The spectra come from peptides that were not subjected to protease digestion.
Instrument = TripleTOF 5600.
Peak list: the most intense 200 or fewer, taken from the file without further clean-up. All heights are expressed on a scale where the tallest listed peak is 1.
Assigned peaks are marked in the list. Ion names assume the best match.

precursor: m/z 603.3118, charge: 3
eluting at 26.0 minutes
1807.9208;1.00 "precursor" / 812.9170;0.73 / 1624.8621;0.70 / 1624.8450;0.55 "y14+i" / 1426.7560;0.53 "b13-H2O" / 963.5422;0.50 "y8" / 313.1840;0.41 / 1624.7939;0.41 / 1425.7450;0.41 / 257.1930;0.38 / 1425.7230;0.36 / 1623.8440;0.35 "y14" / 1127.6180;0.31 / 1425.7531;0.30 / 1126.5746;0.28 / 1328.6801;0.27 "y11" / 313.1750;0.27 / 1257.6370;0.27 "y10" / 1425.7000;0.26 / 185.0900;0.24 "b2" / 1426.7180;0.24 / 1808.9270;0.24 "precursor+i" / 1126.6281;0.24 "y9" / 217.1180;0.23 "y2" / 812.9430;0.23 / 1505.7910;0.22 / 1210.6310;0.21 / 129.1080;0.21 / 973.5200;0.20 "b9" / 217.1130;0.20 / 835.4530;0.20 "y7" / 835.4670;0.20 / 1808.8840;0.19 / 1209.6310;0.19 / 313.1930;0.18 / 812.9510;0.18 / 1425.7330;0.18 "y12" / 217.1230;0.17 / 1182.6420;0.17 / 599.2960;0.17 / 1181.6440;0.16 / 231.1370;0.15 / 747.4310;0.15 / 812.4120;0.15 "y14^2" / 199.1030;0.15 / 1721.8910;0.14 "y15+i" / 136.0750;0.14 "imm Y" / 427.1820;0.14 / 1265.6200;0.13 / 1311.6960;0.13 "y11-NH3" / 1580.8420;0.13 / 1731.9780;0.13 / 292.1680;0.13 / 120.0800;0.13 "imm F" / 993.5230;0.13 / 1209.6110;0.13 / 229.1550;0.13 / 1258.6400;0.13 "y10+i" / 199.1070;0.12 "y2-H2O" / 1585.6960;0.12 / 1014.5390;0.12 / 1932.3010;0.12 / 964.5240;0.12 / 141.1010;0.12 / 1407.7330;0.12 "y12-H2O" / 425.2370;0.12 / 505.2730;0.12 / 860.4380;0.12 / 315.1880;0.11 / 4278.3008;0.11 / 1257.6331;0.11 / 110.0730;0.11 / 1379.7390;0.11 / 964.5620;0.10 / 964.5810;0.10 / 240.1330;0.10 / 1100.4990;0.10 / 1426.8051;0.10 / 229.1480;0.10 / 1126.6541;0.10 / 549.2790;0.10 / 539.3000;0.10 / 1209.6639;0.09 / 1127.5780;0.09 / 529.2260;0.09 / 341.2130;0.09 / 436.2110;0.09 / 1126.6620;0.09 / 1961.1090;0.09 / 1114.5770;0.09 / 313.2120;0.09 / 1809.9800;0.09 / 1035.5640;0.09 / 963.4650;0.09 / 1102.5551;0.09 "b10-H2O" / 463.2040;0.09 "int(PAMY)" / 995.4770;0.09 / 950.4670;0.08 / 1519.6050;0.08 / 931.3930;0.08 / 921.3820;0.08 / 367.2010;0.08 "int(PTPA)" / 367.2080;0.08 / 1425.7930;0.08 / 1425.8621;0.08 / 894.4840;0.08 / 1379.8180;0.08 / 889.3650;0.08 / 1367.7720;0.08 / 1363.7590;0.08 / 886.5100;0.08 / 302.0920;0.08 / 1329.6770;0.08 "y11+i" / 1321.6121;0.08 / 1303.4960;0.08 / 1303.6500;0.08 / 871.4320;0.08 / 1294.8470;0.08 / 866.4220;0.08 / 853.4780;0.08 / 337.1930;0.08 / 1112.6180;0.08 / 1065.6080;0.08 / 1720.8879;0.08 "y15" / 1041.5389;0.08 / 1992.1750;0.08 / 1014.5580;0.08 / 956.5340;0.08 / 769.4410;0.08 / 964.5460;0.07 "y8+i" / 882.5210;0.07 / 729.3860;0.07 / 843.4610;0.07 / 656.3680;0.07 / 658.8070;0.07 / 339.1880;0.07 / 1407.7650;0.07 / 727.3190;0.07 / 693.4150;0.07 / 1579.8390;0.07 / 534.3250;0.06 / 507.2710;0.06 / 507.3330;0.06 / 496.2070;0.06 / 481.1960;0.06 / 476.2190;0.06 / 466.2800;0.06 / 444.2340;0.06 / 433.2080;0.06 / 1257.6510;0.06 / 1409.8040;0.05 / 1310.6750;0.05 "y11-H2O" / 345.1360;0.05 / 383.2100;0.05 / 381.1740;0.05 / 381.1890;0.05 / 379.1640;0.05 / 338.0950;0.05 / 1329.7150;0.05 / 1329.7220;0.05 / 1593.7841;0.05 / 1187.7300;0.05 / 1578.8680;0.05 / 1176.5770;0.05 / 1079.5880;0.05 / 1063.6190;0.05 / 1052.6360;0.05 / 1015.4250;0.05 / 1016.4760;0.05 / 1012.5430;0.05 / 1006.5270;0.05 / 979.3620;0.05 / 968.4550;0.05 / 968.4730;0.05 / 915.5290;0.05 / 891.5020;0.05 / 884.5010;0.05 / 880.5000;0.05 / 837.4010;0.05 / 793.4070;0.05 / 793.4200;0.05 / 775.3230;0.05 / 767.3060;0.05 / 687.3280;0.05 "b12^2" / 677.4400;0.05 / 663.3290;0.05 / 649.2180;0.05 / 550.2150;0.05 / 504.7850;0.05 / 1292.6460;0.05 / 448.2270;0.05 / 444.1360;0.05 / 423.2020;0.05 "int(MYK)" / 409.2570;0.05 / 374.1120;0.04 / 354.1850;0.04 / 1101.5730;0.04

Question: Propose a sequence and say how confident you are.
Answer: SPPTPAMYKFRPAFPT
ID confidence: 99%

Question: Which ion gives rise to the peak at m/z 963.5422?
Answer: The ion y8 gives the peak at m/z 963.5422; it corresponds to the last 8 residues (KFRPAFPT), charge 1+.

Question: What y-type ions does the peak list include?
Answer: y2, y7, y8, y9, y10, y11, y12, y14 and y15.

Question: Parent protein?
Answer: Palmitoyltransferase ZDHHC8 (ZDHHC8, Q9ULC8), residues 348 to 363.

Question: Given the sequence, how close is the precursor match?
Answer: The theoretical m/z is 603.3115, which gives an error of +0.5 ppm.